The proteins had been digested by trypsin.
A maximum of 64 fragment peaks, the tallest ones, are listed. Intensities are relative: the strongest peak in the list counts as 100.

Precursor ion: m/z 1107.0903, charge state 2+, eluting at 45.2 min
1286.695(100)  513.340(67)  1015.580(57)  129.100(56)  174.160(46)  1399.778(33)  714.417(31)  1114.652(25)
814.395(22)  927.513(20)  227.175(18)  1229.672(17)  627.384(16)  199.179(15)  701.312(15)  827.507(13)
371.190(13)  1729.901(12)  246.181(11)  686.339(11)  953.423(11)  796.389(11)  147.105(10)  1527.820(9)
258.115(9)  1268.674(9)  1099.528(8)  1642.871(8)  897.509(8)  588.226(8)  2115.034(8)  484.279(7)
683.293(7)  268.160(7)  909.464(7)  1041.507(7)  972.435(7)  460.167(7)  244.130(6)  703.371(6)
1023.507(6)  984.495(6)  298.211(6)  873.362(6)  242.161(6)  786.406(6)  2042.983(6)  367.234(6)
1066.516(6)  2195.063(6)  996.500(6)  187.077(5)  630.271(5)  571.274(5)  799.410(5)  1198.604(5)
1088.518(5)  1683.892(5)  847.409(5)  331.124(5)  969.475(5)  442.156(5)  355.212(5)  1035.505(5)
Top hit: ILAGESDQLGDVSTLSNPGIVK
Reliability: 99%
Could also be: none in contention
Modifications: none
Monoisotopic mass: 2212.1587 Da
Mass error: +3.3 ppm
Explained intensity: 63%
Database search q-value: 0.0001
Measured neutral mass: 2212.166 Da
Fragment matches: [(1286.695, "y13"), (513.340, "y5"), (1015.580, "y10"), (1399.778, "y14"), (714.417, "y7"), (1114.652, "y11"), (814.395, "b8"), (227.175, "b2"), (1229.672, "y12"), (627.384, "y6"), (199.179, "a2"), (827.507, "y8"), (371.190, "internal-LAGE"), (1729.901, "y17"), (246.181, "y2"), (686.339, "b7"), (796.389, "b8-H2O"), (1527.820, "y15"), (1268.674, "y13-H2O"), (1099.528, "b11"), (1642.871, "y16"), (484.279, "b5"), (909.464, "b9-H2O"), (460.167, "internal-ESDQ"), (984.495, "b10"), (298.211, "b3"), (786.406, "a8"), (367.234, "internal-PGIV"), (1198.604, "b12"), (331.124, "internal-SDQ")]